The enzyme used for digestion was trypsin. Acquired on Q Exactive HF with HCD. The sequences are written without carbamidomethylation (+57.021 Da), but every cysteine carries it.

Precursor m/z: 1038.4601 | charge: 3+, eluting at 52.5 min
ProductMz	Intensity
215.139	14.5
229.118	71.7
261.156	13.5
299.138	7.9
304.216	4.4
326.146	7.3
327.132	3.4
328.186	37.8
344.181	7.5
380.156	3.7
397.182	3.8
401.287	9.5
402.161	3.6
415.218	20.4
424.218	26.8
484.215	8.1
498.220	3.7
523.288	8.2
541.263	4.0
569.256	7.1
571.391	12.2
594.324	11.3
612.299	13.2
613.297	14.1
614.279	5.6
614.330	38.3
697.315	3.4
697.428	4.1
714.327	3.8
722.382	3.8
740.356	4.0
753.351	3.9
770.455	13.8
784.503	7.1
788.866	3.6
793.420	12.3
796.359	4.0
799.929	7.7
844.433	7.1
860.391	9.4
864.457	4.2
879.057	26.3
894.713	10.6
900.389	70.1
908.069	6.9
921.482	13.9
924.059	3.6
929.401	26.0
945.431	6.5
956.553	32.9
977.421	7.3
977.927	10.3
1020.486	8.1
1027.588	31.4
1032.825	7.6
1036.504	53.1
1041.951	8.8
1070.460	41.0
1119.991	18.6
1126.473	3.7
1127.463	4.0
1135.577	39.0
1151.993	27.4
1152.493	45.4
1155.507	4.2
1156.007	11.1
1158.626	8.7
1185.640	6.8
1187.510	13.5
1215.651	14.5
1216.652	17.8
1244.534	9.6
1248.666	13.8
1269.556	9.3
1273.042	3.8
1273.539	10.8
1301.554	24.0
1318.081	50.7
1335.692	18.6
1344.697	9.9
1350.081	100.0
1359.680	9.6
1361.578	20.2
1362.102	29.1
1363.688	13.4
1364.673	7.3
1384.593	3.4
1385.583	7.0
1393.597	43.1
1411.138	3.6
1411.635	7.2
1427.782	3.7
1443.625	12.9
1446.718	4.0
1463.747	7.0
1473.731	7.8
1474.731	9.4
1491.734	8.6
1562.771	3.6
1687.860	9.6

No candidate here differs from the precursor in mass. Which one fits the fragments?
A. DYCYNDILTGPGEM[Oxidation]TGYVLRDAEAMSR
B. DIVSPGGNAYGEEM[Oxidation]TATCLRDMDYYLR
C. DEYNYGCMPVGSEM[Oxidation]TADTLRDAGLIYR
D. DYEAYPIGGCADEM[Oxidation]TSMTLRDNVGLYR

The answer is B.

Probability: 99%
Explained peaks: 614.330 y4; 860.391 y6; 753.351 y11(2+); 788.866 y12(2+); 977.421 y15(2+); 1041.951 y16(2+); 1070.460 y17(2+); 1151.993 y18(2+); 1187.510 y19(2+); 1244.534 y20(2+); 1273.042 y21(2+); 1301.554 y22(2+); 1350.081 y23(2+); 1393.597 y24(2+); 929.401 y24(3+); 229.118 b2; 328.186 b3; 415.218 b4; 740.356 b8; 945.431 y15-64(2+); 1119.991 y18-64(2+); 1155.507 y19-64(2+); 1269.556 y22-64(2+); 1318.081 y23-64(2+); 1384.593 y24-18(2+); 326.146 internal PGGN; 397.182 internal PGGNA; 977.927 y15(2+) isotope; 1152.493 y18(2+) isotope; 1156.007 y19-64(2+) isotope; 1273.539 y21(2+) isotope